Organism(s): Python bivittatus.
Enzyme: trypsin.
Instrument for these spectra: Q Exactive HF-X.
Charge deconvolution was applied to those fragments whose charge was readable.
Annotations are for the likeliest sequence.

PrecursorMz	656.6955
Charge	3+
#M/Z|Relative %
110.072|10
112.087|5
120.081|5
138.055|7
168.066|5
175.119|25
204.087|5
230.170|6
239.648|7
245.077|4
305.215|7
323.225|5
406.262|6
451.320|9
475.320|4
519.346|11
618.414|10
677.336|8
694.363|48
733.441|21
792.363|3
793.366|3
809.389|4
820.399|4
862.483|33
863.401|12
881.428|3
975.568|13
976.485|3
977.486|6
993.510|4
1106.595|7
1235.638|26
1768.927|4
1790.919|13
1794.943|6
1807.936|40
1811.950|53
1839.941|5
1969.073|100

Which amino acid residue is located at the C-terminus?
The residue is arginine (R).

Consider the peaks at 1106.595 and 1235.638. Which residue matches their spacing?
The step is 129.043; glutamate (E) has residue mass 129.043 and matches it.

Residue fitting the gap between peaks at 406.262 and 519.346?
Gap 113.084: leucine or isoleucine (L/I), residue mass 113.084.

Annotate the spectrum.
112.087 imm R-NH3, 120.081 imm F, 175.119 y1, 239.648 y3++, 245.077 int. DE, 305.215 tag ion, 406.262 b1, 519.346 b2, 618.414 b3, 677.336 y5-NH3, 694.363 y5, 733.441 b4, 792.363 y6-NH3, 809.389 y6, 862.483 b5, 863.401 y7-NH3, 975.568 b6, 976.485 y8-NH3, 993.510 y8, 1106.595 y9, 1235.638 y10

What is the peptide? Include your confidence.
  (+304.21)-TIVDELLADSEFRR [99%]